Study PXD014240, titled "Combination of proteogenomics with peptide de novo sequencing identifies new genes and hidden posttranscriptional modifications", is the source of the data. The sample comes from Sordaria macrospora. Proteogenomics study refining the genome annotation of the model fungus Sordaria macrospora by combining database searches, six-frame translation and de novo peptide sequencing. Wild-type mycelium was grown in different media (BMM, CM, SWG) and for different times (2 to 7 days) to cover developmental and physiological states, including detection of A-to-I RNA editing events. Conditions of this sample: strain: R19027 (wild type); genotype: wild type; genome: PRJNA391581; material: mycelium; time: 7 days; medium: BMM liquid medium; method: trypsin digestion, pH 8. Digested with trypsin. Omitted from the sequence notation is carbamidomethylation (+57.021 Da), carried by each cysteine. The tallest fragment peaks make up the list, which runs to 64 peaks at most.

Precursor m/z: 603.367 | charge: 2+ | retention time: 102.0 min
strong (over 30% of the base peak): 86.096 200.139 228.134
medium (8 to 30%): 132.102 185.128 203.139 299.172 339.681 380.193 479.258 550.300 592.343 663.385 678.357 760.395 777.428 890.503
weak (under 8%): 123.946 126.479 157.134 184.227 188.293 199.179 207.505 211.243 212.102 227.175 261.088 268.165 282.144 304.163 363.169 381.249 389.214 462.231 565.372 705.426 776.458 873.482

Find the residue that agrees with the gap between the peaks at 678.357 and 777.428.
Gap 99.071: valine (V), residue mass 99.068.

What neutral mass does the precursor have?
Evaluating 2 × (m/z − 1.00728) gives 1204.719 Da.

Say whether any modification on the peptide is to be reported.
Nope.

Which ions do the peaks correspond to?
Imm-L/I 86.096, y1 132.102, y2-H2O 185.128, internal IL-CO 199.179, a2 200.139, y2 203.139, internal PN 212.102, internal IL 227.175, b2 228.134, internal PAV 268.165, b3-NH3 282.144, b3 299.172, internal APNP 380.193, internal PAVI 381.249, internal PNPAV 479.258, internal PAVILA 565.372, internal PNPAVI 592.343, b7 678.357, b8-NH3 760.395, b8 777.428, b9-NH3 873.482, b9 890.503

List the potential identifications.
NLAPNPAVILAL
Estimated probability: 99%